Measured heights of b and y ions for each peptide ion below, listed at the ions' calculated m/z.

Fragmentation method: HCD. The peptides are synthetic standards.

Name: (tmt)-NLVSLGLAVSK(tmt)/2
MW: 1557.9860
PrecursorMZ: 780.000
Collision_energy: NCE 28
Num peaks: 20
344.213 39 b1
376.276 33 y1
457.297 74 b2
463.308 74 y2
556.366 100 b3
562.376 41 y3
633.413 52 y4
643.398 39 b4
746.497 20 y5
756.482 51 b5
803.519 75 y6
813.503 24 b6
916.603 20 y7
926.587 29 b7
997.624 21 b8
1003.635 56 y8
1096.693 18 b9
1102.703 26 y9
1183.725 6 b10
1215.787 9 y10

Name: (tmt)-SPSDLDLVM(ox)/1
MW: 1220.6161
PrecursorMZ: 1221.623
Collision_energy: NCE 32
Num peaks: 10
166.053 1 y1
265.122 1 y2
317.202 22 b1
501.287 4 b3
616.314 55 b4
729.398 13 b5
844.425 100 b6
905.428 4 y8
957.509 59 b7
1056.578 43 b8

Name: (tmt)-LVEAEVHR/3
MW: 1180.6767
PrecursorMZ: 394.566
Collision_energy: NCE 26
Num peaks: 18
156.593 14 y2++
175.119 33 y1
206.127 26 y3++
270.648 7 y4++
306.167 24 y5++
312.178 61 y2
343.254 48 b1
411.246 76 y3
442.323 89 b2
504.290 2 b7++
540.289 55 y4
571.365 100 b3
611.326 44 y5
642.402 54 b4
740.369 9 y6
771.445 43 b5
839.437 1 y7
870.513 6 b6

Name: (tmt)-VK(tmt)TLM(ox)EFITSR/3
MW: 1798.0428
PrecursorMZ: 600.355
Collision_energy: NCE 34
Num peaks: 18
175.119 70 y1
262.151 10 y2
329.239 31 b1
343.752 26 b2++
363.199 11 y3
394.276 43 b3++
450.818 100 b4++
476.283 12 y4
524.335 18 b5++
588.857 85 b6++
623.351 38 y5
662.391 58 b7++
718.933 35 b8++
735.913 21 y10++
752.394 16 y6
769.457 20 b9++
812.973 9 b10++
899.429 9 y7

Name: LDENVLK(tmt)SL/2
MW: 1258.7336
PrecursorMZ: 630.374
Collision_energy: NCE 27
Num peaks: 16
132.102 2 y1
219.134 7 y2
229.118 16 b2
358.161 9 b3
472.204 14 b4
516.319 4 y7++
521.311 14 b7++
571.272 30 b5
573.832 5 y8++
576.392 59 y3
684.356 6 b6
689.476 100 y4
788.544 15 y5
902.587 12 y6
1031.630 5 y7
1146.657 3 y8

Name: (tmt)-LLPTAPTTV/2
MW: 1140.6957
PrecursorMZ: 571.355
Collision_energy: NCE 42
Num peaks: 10
118.086 6 y1
219.134 22 y2
320.182 2 y3
343.254 67 b1
417.234 5 y4
456.338 100 b2
553.391 5 b3
654.439 43 b4
725.476 33 b5
923.576 1 b7

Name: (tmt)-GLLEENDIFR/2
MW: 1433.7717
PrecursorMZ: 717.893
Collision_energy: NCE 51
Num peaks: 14
175.119 97 y1
287.192 96 b1
322.187 19 y2
400.276 100 b2
435.271 35 y3
513.360 55 b3
550.298 2 y4
642.402 44 b4
664.341 4 y5
771.445 14 b5
793.384 2 y6
885.488 4 b6
922.427 1 y7
1000.515 5 b7

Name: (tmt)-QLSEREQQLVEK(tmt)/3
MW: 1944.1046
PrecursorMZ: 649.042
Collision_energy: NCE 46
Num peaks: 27
358.229 100 b1
376.276 71 y1
422.248 12 b5++
471.313 55 b2
486.769 7 b6++
505.318 73 y2
550.799 10 b7++
558.345 43 b3
604.387 55 y3
614.828 33 b8++
629.869 4 y8++
671.370 16 b9++
687.387 43 b4
694.391 2 y9++
717.471 25 y4
720.904 4 b10++
737.907 3 y10++
785.425 4 b11++
794.449 8 y11++
845.529 6 y5
972.531 8 b6
973.588 6 y6
1100.590 9 b7
1102.631 6 y7
1228.648 4 b8
1258.732 2 y8
1587.890 2 y11

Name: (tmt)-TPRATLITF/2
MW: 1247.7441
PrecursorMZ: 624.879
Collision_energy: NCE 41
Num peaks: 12
166.086 93 y1
267.134 100 y2
331.218 71 b1
378.732 61 b5++
435.274 71 b6++
491.816 54 b7++
542.340 44 b8++
584.372 12 b3
756.457 41 b5
869.541 95 b6
918.541 80 y8
982.625 20 b7

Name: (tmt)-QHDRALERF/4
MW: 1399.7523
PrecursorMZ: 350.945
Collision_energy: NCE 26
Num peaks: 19
120.081 19 immonium F
166.086 8 y1
248.147 6 b2++
256.143 8 b4+++
279.822 4 b5+++
305.661 9 b3++
322.187 9 y2
348.518 39 y8+++
358.229 34 b1
383.712 5 b4++
396.230 29 y6++
419.230 7 b5++
451.230 31 y3
453.743 100 y7++
475.772 5 b6++
522.273 29 y8++
564.314 12 y4
610.315 4 b3
635.351 14 y5

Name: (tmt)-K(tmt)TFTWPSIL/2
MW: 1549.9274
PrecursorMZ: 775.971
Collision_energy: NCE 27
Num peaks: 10
245.186 7 y2
429.271 44 y4
468.800 13 b4++
561.839 74 b5++
610.366 8 b6++
615.350 7 y5
653.882 69 b7++
710.424 100 b8++
936.592 14 b4
1122.671 39 b5

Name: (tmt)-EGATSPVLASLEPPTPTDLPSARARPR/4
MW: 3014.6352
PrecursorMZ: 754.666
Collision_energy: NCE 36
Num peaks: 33
175.119 3 y1
272.172 4 y2
359.213 1 b1
446.253 4 y12+++
455.770 1 y8++
487.271 3 b3
499.310 1 y4
512.312 26 y9++
544.637 29 y15+++
569.826 2 y10++
588.319 5 b4
620.349 1 y11++
668.876 17 y12++
675.351 25 b5
719.400 5 y13++
748.753 1 y21+++
767.926 17 y14++
772.404 2 b6
816.452 100 y15++
871.472 59 b7
880.974 12 y16++
910.533 1 y8
915.497 1 b25+++
937.516 5 y17++
981.032 8 y18++
984.556 13 b8
1016.550 5 y19++
1023.617 7 y9
1055.593 9 b9
1073.092 2 y20++
1142.625 6 b10
1255.710 2 b11
1384.752 7 b12